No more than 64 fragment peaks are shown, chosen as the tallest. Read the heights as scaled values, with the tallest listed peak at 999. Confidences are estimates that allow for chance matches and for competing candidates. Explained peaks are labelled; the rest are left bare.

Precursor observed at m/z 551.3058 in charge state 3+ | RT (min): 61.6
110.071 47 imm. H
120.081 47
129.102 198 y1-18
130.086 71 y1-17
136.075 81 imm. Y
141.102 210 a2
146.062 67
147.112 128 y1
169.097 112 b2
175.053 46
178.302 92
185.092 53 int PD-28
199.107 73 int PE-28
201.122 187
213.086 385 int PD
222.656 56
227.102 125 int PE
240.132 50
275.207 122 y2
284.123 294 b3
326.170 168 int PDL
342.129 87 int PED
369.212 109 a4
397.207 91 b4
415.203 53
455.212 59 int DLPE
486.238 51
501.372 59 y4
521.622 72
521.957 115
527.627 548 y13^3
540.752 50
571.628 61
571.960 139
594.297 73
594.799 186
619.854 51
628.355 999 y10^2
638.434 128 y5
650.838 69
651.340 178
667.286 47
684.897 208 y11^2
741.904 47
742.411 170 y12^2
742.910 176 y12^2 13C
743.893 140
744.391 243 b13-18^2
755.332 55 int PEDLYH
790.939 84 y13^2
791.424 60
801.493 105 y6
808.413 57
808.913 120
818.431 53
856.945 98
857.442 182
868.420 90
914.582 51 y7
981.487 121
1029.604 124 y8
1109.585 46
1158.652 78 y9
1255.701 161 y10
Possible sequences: {"APDLPEDLYHLIKK": "99%"}
PTMs: none
Chemical formula: C77H122N18O22
Calculated mass: 1650.8981 Da
Intensity explained: 67%
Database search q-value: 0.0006
Species: Homo sapiens
Observed mass: 1650.896 Da
Termini: one end was not made by the enzyme
Order not fixed by the main ion series: none

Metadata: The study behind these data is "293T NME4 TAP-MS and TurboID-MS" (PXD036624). Material from Homo sapiens was analysed. HEK293T cells stably expressing NME4 fused to an SFB triple tag or to TurboID were used. Interacting proteins were identified by tandem affinity purification-MS or by proximity biotinylation-MS, with two runs each. Sample details: strain: HEK293T; material: cells; treatment: bait: NME4. Cleavage enzyme: trypsin. The fragmentation method was HCD, and the measurements were made on Q Exactive HF.